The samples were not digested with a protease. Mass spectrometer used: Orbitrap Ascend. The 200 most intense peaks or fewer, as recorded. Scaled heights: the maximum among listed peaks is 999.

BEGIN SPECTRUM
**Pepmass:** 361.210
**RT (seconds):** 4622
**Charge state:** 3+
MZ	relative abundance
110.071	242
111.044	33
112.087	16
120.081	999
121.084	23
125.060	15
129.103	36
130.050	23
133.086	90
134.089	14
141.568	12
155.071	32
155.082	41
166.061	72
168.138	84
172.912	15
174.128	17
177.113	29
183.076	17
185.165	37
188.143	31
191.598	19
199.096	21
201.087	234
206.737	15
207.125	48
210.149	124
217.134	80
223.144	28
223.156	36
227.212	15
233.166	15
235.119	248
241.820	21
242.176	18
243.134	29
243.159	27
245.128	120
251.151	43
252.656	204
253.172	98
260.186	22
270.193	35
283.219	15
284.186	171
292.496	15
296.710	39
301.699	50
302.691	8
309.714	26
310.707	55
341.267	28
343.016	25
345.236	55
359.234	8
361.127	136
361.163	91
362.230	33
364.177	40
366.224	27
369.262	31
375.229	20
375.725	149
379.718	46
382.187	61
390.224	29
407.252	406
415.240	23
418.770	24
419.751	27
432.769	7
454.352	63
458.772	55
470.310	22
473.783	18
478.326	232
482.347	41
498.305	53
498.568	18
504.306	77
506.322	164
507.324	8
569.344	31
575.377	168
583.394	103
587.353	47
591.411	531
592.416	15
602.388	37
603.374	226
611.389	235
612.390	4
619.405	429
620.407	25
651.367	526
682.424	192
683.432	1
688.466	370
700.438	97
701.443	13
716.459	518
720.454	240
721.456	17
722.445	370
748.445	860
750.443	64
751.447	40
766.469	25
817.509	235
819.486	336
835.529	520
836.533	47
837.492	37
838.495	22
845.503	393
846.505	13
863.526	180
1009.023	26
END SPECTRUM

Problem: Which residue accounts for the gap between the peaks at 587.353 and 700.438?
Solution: Gap: 113.085 | Match: leucine or isoleucine (L/I) | Residue mass: 113.084

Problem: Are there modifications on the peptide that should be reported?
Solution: None.

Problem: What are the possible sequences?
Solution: {"FPHLRVLEA": "99%"}

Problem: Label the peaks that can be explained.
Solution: y5 587.353; y6 700.438; y7 837.492; b2 245.128; b3 382.187; b3^2 191.598; b5 651.367; b6 750.443; b6^2 375.725; b7 863.526; y2-18 201.087; y5-18 569.344; y6-18 682.424; y7-18 819.486; y8-18^2 458.772; b3-18 364.177; a2 217.134; a6 722.445; a7 835.529; int LRV 369.262; int HLR 407.252; int LRVL 482.347; int RVLE 498.305; int PHLR 504.306; int HLRV 506.322; int PHLRV 603.374; int PHLRVL 716.459; imm H 110.071; imm R-17 112.087; imm F 120.081; imm F isotope 121.084; int HLRV isotope 507.324; y6-18 isotope 683.432; y6 isotope 701.443; b6 isotope 751.447; a7 isotope 836.533; y7 isotope 838.495

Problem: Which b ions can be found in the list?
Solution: b2, b3, b5, b6 and b7.

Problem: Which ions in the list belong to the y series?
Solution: y5, y6 and y7.

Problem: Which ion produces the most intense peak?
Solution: m/z 120.081: imm F, the immonium ion of phenylalanine.

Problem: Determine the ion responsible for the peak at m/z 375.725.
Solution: The ion observed at m/z 375.725 is b6^2. It represents the first 6 residues (FPHLRV), charge 2+.